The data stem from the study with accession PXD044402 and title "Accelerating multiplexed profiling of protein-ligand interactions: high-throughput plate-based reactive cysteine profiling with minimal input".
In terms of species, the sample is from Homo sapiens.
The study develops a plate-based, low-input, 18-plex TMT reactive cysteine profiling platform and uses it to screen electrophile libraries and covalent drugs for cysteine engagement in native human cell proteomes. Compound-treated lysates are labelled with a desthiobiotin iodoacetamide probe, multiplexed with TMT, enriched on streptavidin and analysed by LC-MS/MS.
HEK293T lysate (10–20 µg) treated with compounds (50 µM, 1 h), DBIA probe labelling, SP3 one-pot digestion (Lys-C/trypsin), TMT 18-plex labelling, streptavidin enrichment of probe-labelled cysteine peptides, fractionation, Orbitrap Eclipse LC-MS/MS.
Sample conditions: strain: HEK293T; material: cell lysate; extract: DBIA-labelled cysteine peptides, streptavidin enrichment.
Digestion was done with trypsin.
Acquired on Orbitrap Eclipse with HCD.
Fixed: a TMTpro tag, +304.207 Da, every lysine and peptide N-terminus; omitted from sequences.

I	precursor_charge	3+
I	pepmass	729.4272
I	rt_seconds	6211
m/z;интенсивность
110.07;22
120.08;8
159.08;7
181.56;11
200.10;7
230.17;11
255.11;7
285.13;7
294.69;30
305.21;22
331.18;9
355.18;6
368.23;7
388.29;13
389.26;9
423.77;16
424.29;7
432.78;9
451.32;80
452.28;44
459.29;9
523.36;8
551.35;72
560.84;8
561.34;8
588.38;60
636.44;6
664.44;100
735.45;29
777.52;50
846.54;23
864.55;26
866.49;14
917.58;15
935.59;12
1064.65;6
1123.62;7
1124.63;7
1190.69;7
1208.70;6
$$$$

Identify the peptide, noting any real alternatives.
1. FVLLSAQGSLMFHK - secure, 99%

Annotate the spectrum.
b3 (664.44), y1 (451.32), b2 (551.35), y2 (588.38), b4 (777.52), b1 (452.28), y2++ (294.69), y3 (735.45), b5 (864.55), b5-H2O (846.54), intact tag (305.21), imm H (110.07), b6-H2O (917.58), y4 (866.49), b6 (935.59), a2 (523.36), imm F (120.08), a1 (424.29), y3++ (368.23), y7 13C (1124.63), int(SA) (159.08), int(FH) (285.13), y7 (1123.62), int(AQ) (200.10), a3 (636.44)

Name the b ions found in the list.
b1, b2, b3, b4, b5 and b6.